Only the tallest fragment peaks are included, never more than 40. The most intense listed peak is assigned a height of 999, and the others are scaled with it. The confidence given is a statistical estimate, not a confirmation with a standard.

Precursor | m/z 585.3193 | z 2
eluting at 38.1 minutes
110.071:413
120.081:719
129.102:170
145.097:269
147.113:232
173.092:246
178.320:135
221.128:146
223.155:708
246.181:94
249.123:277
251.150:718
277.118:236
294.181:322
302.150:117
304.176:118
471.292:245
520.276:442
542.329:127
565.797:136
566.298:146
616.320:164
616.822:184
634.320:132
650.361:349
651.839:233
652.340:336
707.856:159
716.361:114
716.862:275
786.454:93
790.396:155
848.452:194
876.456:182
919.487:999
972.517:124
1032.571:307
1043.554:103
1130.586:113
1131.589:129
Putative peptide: HLATINPEFK (99%)
Molecular formula: C54H84N14O15 | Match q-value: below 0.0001 | Precursor neutral mass: 1168.624 Da | Residues the ladder does not order: T4-I5, P7-E8
What each peak is: 110.071 [Imm-H] | 120.081 [Imm-F] | 129.102 [y1-H2O] | 145.097 [internal AT-CO] | 147.113 [y1] | 173.092 [internal AT] | 223.155 [a2] | 249.123 [internal EF-CO] | 251.150 [b2] | 277.118 [internal EF] | 294.181 [y2] | 304.176 [b3-H2O] | 520.276 [y4] | 634.320 [y5] | 650.361 [b6] | 848.452 [y7] | 876.456 [b8] | 919.487 [y8] | 1032.571 [y9]

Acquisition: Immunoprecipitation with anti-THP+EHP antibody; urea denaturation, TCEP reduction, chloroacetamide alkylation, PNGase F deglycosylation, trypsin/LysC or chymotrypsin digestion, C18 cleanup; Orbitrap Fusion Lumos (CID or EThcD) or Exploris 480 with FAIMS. The proteins had been digested by trypsin. Fragmentation: HCD.